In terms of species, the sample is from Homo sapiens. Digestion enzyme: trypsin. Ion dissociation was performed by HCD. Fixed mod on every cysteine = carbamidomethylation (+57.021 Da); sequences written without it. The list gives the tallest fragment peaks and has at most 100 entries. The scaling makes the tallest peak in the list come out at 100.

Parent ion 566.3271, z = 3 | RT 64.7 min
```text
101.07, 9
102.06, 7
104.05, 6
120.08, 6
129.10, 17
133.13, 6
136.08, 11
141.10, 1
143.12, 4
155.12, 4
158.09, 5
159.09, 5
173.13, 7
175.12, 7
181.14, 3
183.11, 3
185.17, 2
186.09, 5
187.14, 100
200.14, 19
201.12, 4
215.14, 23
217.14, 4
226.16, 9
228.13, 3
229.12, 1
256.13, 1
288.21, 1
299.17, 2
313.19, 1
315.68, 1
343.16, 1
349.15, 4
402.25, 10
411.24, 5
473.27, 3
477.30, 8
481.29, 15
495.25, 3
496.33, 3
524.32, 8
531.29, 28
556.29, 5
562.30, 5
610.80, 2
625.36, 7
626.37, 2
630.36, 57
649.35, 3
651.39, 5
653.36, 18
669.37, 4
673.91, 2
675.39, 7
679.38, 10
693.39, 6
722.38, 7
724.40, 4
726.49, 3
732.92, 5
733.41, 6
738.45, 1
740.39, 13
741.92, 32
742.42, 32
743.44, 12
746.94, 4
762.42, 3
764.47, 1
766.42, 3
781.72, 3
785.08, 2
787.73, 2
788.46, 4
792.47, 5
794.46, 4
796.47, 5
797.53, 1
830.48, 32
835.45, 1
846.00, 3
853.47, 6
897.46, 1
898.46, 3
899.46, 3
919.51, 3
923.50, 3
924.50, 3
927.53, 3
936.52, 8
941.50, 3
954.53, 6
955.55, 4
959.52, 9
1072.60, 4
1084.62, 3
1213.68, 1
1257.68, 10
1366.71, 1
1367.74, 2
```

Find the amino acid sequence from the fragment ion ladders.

The precursor's neutral mass is 1695.959 Da, given m/z 566.3271 and charge 3+.

y series, read from the C-terminus, beginning at water plus a proton (19.018):
y1 175.12: +156.10 = R
y2 288.21: +113.09 = L/I
y3 402.25: +114.04 = N
y4 531.29: +129.04 = E
y5 630.36: +99.07 = V
y6 743.44: +113.08 = L/I
y7 830.48: +87.04 = S
y8 959.52: +129.04 = E
y9 1072.60: +113.08 = L/I
y11 1257.68: +185.08 = possibly A + N, or G + Q
From the last y ion up to MH+: 439.29 = residues not identified by this step

b ladder, starting at 1.007 for a proton, read from the N-terminus:
b2 215.14: +214.13 = possibly L/I + T
b? 625.36: +410.22 = residues not identified by this step
b? 738.45: +113.09 = L/I
b? 954.53: +216.08 = possibly D + T, or E + S

From b 215.14, y 1257.68 and the neutral mass: 225.15 = possibly K + P

So far the sequence reads [gap 214.13][gap 225.15][gap 185.08]LESLVENLR, with masses in place of the unread parts. I and L are not distinguished.

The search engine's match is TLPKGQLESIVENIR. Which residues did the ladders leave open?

Gap 214.13 -> TL (214.132)
Gap 225.15 -> PK (225.148)
Gap 185.08 -> GQ (185.080)
The peptide's calculated mass is 1695.952 Da.

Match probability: 0.99
Marked peaks: 101.07 Imm-Q, 102.06 Imm-E, 158.09 y1-NH3, 173.13 int. SI-CO, 175.12 y1, 183.11 int. SI-H2O, 186.09 int. GQ, 187.14 a2, 200.14 int. NI-CO, 201.12 int. SI, 215.14 b2, 226.16 int. PK, 228.13 int. NI, 229.12 int. VE, 288.21 y2, 299.17 int. GQL, 313.19 b6^2, 315.68 y5^2, 343.16 int. VEN, 402.25 y3, 411.24 int. PKGQ, 524.32 int. PKGQL, 531.29 y4, 625.36 b6, 630.36 y5, 653.36 int. PKGQLE, 693.39 y12^2, 733.41 y13-NH3^2, 738.45 b7, 741.92 y13^2, 742.42 y13^2 iso1, 743.44 y6, 830.48 y7, 936.52 b9-H2O, 941.50 y8-H2O, 954.53 b9, 959.52 y8, 1072.60 y9, 1257.68 y11